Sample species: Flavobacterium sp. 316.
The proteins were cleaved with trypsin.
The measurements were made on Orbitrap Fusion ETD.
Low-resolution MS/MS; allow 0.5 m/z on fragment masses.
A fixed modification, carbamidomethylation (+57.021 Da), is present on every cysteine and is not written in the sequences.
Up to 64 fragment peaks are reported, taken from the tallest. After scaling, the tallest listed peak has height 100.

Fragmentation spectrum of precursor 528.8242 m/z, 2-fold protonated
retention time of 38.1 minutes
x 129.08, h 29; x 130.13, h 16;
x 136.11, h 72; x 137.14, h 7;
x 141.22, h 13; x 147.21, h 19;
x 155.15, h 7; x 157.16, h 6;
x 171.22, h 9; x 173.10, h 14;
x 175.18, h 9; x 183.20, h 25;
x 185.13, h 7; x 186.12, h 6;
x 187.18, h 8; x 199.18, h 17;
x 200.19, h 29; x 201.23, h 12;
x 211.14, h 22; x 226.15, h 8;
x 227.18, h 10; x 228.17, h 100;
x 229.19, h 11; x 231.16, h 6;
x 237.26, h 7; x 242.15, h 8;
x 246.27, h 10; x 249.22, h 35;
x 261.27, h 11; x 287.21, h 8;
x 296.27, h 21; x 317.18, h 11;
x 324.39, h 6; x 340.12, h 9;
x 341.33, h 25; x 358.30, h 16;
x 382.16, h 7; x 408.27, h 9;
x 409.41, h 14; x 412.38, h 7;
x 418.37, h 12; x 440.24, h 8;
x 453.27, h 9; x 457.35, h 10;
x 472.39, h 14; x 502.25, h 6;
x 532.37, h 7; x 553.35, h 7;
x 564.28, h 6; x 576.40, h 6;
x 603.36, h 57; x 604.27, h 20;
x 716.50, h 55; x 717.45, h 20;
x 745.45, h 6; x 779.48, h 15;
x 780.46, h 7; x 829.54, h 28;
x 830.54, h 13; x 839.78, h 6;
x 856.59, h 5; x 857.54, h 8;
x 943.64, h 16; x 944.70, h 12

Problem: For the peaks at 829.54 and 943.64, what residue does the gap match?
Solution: The distance between the peaks is 114.10, which fits the residue mass of asparagine (N), 114.04.

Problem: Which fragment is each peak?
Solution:
147.21: y(1) +K
246.27: y(2) +V
317.18: y(3) +A
418.37: y(4) +T
532.37: y(5) +N
603.36: y(6) +A
716.50: y(7) +I
829.54: y(8) +I
943.64: y(9) +N
472.39: y(9)^2+
228.17: b(2) +IN
341.33: b(3) +I
129.08: y(1)-18
211.14: b(2)-17
324.39: b(3)-17
200.19: a(2)
604.27: y(6) isotope
717.45: y(7) isotope
830.54: y(8) isotope
944.70: y(9) isotope

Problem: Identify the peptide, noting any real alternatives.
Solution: INIIANTAVK - confident, 99%

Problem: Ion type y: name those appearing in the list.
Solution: y1, y2, y3, y4, y5, y6, y7, y8 and y9.

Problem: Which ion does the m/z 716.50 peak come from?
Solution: For m/z 716.50, the assignment is y(7): the last 7 residues (IANTAVK), charge 1+.